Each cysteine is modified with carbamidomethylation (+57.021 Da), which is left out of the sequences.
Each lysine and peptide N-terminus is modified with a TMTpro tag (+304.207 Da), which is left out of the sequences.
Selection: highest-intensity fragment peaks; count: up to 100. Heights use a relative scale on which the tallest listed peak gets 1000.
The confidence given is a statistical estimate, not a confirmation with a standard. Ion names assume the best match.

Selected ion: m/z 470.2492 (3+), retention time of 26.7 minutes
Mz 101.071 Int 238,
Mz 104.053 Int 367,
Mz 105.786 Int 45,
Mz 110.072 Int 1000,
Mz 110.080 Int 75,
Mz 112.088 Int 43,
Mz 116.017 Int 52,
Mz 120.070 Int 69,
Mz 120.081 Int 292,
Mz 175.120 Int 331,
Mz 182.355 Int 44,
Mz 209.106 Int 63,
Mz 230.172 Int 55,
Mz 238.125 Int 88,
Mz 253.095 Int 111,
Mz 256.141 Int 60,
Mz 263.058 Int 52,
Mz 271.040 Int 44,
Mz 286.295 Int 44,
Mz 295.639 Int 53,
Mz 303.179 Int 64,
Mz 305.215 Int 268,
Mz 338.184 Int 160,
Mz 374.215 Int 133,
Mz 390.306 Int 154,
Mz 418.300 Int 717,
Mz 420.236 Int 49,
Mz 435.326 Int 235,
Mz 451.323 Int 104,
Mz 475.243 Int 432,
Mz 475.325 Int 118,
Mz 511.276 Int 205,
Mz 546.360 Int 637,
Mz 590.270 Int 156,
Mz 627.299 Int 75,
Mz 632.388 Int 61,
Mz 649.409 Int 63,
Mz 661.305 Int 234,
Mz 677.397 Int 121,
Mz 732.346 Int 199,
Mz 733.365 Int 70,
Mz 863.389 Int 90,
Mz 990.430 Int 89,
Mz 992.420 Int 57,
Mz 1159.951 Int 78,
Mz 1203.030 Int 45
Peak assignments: 110.072 = H immonium | 418.300 = b_1 | 546.360 = b_2 | 475.243 = y_3 | 104.053 = M immonium | 175.120 = y_1 | 305.215 = tag ion | 101.071 = Q immonium | 661.305 = y_5 | 732.346 = y_6 | 338.184 = y_2 | 590.270 = y_4 | 390.306 = a_1 | 677.397 = b_3 | 253.095 = internal-DH | 863.389 = y_7 | 238.125 = y_3(2+) | 649.409 = a_3 | 295.639 = y_4(2+) | 112.088 = R-NH3 immonium
First choice: LQMAADHYR
Probability: 99%
Modifications: only the fixed ones
Calculated mass: 1407.7254 Da
From protein: Tax1-binding protein 1 homolog (Tax1bp1, Q3UKC1)
Location: 442-450
Species: Mus musculus
Residues whose order the peaks leave open: none

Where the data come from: The sample under study is from Mus musculus. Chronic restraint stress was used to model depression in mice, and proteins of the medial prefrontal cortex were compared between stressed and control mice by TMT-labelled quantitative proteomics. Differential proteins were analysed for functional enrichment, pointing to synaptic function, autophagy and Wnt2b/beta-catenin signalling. Sample details: material: medial prefrontal cortex. Proteins were cut into peptides with trypsin. Instrument of acquisition: Orbitrap Fusion Lumos.